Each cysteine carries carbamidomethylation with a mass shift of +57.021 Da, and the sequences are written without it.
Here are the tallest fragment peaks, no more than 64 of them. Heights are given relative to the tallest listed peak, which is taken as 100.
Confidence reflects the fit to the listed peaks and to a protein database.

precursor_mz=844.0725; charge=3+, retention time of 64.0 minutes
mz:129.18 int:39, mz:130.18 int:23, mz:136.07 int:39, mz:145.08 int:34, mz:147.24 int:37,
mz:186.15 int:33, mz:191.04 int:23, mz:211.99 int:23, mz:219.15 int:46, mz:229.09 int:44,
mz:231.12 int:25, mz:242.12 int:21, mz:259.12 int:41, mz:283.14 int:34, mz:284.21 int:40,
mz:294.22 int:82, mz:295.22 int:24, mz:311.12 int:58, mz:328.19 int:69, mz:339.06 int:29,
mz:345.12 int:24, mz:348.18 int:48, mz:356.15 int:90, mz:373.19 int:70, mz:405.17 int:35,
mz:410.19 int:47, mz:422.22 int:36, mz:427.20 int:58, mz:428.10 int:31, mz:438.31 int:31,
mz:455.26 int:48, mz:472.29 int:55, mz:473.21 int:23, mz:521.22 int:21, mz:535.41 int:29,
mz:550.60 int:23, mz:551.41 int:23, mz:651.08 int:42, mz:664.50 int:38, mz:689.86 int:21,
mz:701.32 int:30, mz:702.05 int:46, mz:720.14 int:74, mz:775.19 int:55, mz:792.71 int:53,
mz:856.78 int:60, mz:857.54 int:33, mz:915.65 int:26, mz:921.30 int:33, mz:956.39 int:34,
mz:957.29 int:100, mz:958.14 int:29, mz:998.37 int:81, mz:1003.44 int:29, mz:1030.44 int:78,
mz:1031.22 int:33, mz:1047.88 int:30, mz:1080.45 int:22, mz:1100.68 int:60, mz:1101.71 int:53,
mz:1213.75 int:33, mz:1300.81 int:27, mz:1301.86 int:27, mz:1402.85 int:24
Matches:
1. SGNNVM[+15.9949]AEYFTSLGKNHELQFK [0.99]
Modified residues: oxidation on M6
Formula: C111H168N30O36S
Calculated mass: 2529.1958 Da
Intensity explained: 56%
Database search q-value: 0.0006
Species: Fusarium oxysporum
Neutral mass: 2529.196 Da
Ion assignments: y1+ 147.24, y2+ 294.22, y3+ 422.22, y3++ 211.99, y4+ 535.41, y5+ 664.50, y7+ 915.65, y9+ 1100.68, y10+ 1213.75, y11+ 1300.81, y11++ 651.08, y12++ 701.32, y13++ 775.19, y14++ 856.78, y15++ 921.30, y16++ 956.39, y17++ 1030.44, y18+++ 720.14, b2+ 145.08, b3+ 259.12, b4+ 373.19, b5+ 472.29, b18++ 998.37, y1-H2O+ 129.18, b3-NH3+ 242.12, b4-NH3+ 356.15, b5-NH3+ 455.26, a3+ 231.12, a4+ 345.12, immonium Y 136.07, b5+ isotope 473.21, y9+ isotope 1101.71, y11+ isotope 1301.86

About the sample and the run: Origin (species): Fusarium oxysporum f. sp. lycopersici 4287. Digestion protease: trypsin. Spectra were acquired on LTQ Orbitrap Elite. Expect fragment mass errors of up to 0.5 m/z.